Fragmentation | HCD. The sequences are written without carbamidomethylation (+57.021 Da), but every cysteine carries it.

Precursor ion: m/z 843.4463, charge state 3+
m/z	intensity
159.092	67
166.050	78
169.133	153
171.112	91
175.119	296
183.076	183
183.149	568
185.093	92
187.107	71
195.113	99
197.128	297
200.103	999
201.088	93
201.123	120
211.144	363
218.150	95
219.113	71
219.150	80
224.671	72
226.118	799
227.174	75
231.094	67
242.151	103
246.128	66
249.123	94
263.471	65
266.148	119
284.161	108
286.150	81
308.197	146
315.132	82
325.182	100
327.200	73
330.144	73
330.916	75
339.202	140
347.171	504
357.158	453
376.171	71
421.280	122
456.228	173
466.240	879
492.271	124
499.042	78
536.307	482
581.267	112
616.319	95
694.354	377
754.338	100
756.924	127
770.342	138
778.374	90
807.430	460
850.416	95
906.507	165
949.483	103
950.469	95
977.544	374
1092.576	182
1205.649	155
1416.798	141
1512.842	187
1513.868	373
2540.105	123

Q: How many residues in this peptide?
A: Residue count: 22.

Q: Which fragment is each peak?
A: 175.12 y1 | 466.24 y3 | 581.27 y4 | 694.35 y5 | 807.43 y6 | 906.51 y7 | 977.54 y8 | 1092.58 y9 | 1205.65 y10 | 1512.84 y13 | 756.92 y13(2+) | 226.12 b2 | 357.16 b3 | 456.23 b4 | 770.34 b7 | 286.15 y2-17 | 308.20 internal PPL | 315.13 internal AEN | 421.28 internal PPLL | 536.31 internal PPLLD

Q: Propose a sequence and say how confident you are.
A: PQMVAENFVPPLLDAVLIDYQR (almost certain)